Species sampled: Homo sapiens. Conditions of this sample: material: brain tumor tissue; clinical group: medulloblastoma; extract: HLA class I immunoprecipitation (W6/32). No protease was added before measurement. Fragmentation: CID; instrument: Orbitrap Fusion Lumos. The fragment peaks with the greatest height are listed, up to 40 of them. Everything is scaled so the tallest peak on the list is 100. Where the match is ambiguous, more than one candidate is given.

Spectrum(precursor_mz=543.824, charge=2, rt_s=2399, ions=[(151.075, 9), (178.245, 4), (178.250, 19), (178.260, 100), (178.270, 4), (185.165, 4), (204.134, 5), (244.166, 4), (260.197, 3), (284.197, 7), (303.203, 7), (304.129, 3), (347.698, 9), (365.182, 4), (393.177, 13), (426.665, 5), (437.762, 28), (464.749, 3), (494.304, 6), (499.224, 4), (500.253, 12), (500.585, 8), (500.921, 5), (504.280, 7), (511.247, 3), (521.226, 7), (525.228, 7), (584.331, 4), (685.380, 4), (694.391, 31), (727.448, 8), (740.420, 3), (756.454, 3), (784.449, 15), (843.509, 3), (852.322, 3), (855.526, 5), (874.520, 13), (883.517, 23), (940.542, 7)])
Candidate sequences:
  RLWQTVVGK - 99%
Modifications: none
Elemental formula: C50H83N15O12
Monoisotopic mass: 1085.6346 Da
Matched intensity: 18%
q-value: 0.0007
Taxon: Homo sapiens
Observed mass: 1085.633 Da
Assignments: 204.134 y2 | 303.203 y3 | 584.331 b4 | 685.380 b5 | 756.454 a6 | 784.449 b6 | 855.526 a7 | 883.517 b7 | 940.542 b8